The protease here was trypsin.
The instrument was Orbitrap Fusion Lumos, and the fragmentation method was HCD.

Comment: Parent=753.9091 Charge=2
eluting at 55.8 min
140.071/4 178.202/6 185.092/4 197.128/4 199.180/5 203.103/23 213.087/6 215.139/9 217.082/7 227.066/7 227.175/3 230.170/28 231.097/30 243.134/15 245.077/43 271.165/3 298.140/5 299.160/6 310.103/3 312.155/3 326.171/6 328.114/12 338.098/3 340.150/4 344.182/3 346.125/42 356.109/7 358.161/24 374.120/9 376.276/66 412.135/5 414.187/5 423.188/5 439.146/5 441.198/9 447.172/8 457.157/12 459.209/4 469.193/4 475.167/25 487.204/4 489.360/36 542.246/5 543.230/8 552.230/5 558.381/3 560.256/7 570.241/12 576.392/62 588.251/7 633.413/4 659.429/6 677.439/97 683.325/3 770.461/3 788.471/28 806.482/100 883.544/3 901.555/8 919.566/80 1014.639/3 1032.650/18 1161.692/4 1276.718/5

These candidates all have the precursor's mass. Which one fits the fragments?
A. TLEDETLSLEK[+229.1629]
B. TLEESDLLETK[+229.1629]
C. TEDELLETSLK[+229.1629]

C

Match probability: 99%
Interpreted peaks:
- y5, 806.482
- y4, 677.439
- y6, 919.566
- y1, 376.276
- y3, 576.392
- internal ED, 245.077
- b3, 346.125
- y2, 489.360
- b2, 231.097
- y5-H2O, 788.471
- intact tag, 230.170
- b4, 475.167
- internal DEL, 358.161
- a2, 203.103
- y7, 1032.650
- internal EL, 243.134
- b3-H2O, 328.114
- b4-H2O, 457.157
- b5-H2O, 570.241
- internal EDE, 374.120
- internal EL-CO, 215.139
- a4, 447.172
- y6-H2O, 901.555
- b5, 588.251
- a5, 560.256
- internal EDE-H2O, 356.109
- internal ED-H2O, 227.066
- internal ED-CO, 217.082
- b2-H2O, 213.087
- y4-H2O, 659.429
- internal LET-H2O, 326.171
- y9, 1276.718
- internal LL-CO, 199.180
- y8, 1161.692
- internal DEL-H2O, 340.150
- internal EDEL, 487.204
- internal LET, 344.182
- internal LL, 227.175
- y3-H2O, 558.381
- b6-H2O, 683.325
- y7-H2O, 1014.639